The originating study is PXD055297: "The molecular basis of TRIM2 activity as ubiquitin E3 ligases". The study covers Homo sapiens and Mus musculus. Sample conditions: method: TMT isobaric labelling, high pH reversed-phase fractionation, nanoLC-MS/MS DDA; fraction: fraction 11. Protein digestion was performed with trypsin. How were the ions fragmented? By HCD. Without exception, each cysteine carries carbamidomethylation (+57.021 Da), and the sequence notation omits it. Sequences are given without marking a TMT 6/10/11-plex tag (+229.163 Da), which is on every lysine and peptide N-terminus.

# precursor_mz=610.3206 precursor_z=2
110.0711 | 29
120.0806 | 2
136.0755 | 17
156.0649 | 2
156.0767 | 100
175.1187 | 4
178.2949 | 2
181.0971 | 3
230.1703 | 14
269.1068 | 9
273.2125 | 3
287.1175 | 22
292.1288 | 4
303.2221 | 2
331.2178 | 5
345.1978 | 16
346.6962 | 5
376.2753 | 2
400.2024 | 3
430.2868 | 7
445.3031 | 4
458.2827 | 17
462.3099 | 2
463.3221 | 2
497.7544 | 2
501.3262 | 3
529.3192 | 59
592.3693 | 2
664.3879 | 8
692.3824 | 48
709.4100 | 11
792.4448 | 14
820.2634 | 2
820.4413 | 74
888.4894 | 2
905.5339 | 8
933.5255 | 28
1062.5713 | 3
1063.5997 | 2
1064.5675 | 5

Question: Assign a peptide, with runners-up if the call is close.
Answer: DIAYQLMH
Reliability: 99%

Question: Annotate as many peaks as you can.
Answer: y(1) = 156.0767; b(5) = 820.4413; b(3) = 529.3192; b(4) = 692.3824; H immonium = 110.0711; b(6) = 933.5255; y(2) = 287.1175; Y immonium = 136.0755; b(2) = 458.2827; b(1) = 345.1978; intact tag = 230.1703; a(5) = 792.4448; y(2)-H2O = 269.1068; a(6) = 905.5339; a(4) = 664.3879; a(2) = 430.2868; b(7) = 1064.5675; int(YQ) = 292.1288; y(3) = 400.2024; a(3) = 501.3262

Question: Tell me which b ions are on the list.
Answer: b1, b2, b3, b4, b5, b6 and b7.

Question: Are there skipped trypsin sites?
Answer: None present.